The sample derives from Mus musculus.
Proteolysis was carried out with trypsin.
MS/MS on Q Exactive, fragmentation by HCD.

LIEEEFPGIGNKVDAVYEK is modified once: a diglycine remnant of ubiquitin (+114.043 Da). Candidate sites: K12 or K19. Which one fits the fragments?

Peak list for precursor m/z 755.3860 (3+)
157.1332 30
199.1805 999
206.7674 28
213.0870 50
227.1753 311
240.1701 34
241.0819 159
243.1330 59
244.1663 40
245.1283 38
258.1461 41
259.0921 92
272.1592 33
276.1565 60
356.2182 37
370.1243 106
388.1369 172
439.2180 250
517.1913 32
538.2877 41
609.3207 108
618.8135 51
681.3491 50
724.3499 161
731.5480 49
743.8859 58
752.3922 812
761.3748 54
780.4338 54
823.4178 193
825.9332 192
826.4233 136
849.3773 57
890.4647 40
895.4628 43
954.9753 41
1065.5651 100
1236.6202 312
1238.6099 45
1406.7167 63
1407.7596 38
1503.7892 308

Modification site K12, peptide LIEEEFPGIGNK(gg)VDAVYEK. ion(s): y3+ at 439.2180, y6+ at 724.3499 and y7+ at 823.4178 | fits: K12 | does not fit: K19.

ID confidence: 99%
Fragment assignments: {"a2+": 199.1805, "b2+": 227.1753, "int EE-H2O": 241.0819, "int IE": 243.1330, "int FP": 245.1283, "y2-H2O+": 258.1461, "int EE": 259.0921, "y2+": 276.1565, "b3+": 356.2182, "int EEE-H2O": 370.1243, "int EEE": 388.1369, "y3+": 439.2180, "y4+": 538.2877, "y5+": 609.3207, "y10++": 618.8135, "y6+": 724.3499, "y13-NH3++": 743.8859, "y13++": 752.3922, "b6+": 761.3748, "y7+": 823.4178, "y14++": 825.9332, "y15++": 890.4647, "y16++": 954.9753, "y8+": 1065.5651, "y10+": 1236.6202, "y12+": 1406.7167, "y13+": 1503.7892}